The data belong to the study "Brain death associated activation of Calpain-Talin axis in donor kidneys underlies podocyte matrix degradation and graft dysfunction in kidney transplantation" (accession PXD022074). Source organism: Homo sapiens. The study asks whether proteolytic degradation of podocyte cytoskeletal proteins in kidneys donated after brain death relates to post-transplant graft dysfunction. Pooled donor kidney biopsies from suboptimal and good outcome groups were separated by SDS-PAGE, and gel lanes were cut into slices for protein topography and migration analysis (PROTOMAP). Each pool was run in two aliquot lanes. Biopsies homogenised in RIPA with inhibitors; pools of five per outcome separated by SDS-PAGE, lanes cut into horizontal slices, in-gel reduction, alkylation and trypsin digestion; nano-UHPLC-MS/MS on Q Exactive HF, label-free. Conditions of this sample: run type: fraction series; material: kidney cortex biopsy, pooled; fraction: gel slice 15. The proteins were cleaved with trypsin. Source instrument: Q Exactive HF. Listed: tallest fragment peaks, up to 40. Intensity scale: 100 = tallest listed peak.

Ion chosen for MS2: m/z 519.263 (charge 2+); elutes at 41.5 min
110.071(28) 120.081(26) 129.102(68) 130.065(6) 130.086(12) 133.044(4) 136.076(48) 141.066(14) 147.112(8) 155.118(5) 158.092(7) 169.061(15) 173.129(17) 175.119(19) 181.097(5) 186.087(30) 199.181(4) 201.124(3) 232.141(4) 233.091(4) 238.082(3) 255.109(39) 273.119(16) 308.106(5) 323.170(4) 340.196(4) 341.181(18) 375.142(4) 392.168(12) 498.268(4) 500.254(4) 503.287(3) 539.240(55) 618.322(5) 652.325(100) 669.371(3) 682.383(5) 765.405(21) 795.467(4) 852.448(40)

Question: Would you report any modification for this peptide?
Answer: Yes, the following: carbamidomethylation on C7.

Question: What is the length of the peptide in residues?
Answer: Residues: 9.

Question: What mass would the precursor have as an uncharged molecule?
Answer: 1036.511 Da [(m/z − 1.00728) × 2].

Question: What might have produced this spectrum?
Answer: ANSILFC(+57.02)GR - 0.99

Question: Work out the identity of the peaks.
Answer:
175.12,y1
232.14,y2
392.17,y3
539.24,y4
652.33,y5
765.41,y6
852.45,y7
186.09,b2
273.12,b3
375.14,y3-NH3
169.06,b2-NH3
255.11,b3-H2O
158.09,a2
173.13,int SI-CO
201.12,int SI
308.11,int FC(+57.02)
120.08,imm F
133.04,imm C(cam)

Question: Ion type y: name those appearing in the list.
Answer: y1, y2, y3, y4, y5, y6 and y7.